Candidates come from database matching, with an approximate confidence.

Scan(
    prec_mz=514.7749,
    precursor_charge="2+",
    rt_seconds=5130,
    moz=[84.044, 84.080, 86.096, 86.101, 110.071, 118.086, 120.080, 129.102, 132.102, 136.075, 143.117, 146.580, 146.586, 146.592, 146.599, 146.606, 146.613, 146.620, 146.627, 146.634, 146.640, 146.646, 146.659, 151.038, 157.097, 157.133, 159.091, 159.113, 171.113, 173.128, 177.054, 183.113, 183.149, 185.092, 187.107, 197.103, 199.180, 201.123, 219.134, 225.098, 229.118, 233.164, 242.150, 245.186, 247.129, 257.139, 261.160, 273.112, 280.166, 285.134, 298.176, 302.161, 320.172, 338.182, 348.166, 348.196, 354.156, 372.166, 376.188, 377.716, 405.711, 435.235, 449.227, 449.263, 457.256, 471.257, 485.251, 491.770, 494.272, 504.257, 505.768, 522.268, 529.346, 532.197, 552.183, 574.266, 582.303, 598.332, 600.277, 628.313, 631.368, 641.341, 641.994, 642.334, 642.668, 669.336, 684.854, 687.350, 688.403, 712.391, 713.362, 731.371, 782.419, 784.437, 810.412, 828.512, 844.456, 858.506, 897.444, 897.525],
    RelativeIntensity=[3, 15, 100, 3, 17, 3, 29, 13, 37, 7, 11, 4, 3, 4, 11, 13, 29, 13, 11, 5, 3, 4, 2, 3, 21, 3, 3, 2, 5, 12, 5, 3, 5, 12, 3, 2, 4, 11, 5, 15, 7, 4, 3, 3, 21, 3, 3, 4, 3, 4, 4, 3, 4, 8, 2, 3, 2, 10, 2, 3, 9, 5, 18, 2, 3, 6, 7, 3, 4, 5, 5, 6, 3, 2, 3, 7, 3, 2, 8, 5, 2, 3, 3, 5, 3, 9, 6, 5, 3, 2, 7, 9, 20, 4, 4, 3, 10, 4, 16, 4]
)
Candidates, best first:
* SPISHFLDL, probability 0.99
Modifications: none; Monoisotopic mass: 1027.5338 Da; Intensity explained: 60%; Backbone bonds with an ion: 7 of 8; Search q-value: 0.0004; Source protein: Fanconi anemia group I protein (FANCI, Q9NVI1); Protein's organism: Homo sapiens; Observed mass: 1027.535 Da; Order taken from the database: S4-H5
Identified fragments:
86.096,imm L/I
110.071,imm H
120.080,imm F
132.102,y1+
157.097,a2+
173.128,int(IS-CO)
183.113,int(IS-H2O)
185.092,b2+
197.103,int(SH-CO)
201.123,int(IS)
225.098,int(SH)
229.118,y2-H2O+
233.164,int(FL-CO)
247.129,y2+
257.139,int(HF-CO)
261.160,int(FL)
280.166,b3-H2O+
285.134,int(HF)
298.176,b3+
320.172,int(ISH-H2O)
338.182,int(ISH)
354.156,int(SHF-H2O)
372.166,int(SHF)
376.188,int(FLD)
435.235,int(PISH)
449.227,b8++
471.257,y8++
485.251,int(ISHF)
494.272,a5+
504.257,b5-H2O+
505.768,precursor-H2O++
522.268,b5+
582.303,int(PISHF)
641.341,a6+
669.336,b6+
713.362,y6-H2O+
731.371,y6+
782.419,b7+
844.456,y7+
897.444,b8+

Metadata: Sample source (organism): Homo sapiens. Recorded for this sample: run type: fraction series; strain: SK-N-MC expressing HLA-A*02:01; material: cells; health: Ewing sarcoma; treatment: interferon gamma; dose: 100 IU/mL; time: 24 h; extract: HLA class I peptides (bb7.2 immunoprecipitation); fraction: 6. Sample preparation did not include digestion with a protease. How were the spectra acquired? On Orbitrap Fusion, using HCD.